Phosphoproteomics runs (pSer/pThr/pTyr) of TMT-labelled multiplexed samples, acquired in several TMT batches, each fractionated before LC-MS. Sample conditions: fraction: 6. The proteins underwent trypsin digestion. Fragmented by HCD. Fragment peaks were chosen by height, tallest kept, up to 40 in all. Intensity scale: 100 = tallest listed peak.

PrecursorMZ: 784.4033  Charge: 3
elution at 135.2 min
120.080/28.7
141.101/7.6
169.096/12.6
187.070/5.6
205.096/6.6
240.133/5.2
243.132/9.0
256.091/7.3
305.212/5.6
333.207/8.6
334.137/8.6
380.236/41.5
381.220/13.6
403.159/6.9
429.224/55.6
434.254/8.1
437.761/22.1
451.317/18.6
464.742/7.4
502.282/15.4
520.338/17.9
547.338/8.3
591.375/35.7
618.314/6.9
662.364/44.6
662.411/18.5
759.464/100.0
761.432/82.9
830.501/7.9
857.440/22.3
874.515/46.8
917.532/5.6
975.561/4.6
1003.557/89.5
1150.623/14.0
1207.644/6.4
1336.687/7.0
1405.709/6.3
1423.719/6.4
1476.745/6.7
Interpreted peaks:
120.080	imm. F
141.101	int. AP-CO
169.096	int. AP
187.070	int. GE
205.096	int. FG
240.133	int. APA
243.132	int. LE
305.212	cleaved tag
334.137	int. EFG
380.236	y5-H3PO4(2+)
429.224	y5(2+)
434.254	b1
451.317	y1
464.742	y6(2+)
520.338	y2-H3PO4
547.338	b2
591.375	y3-H3PO4
618.314	y2
662.364	b3
662.411	y4-H3PO4
759.464	y5-H3PO4
761.432	b4
830.501	y6-H3PO4
857.440	y5
874.515	b5
917.532	y7-H3PO4
975.561	a6
1003.557	b6
1150.623	b7
1207.644	b8
1336.687	b9
1405.709	b10-H2O
1423.719	b10
1476.745	b11-H2O
Top hit: [TMTpro]-EIDVLEFGESAPAAS[Phospho]K[TMTpro] (prob. 99%)
Elemental formula: C89[13C]14H166N19[15N]4O36P
Calculated monoisotopic mass: 2350.1955 Da
Precursor error: -3.1 ppm
Intensity explained: 91%
Cleavages seen: 13 of 15
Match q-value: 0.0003
Observed mass: 2350.188 Da
Residues whose order the peaks leave open: P12-A14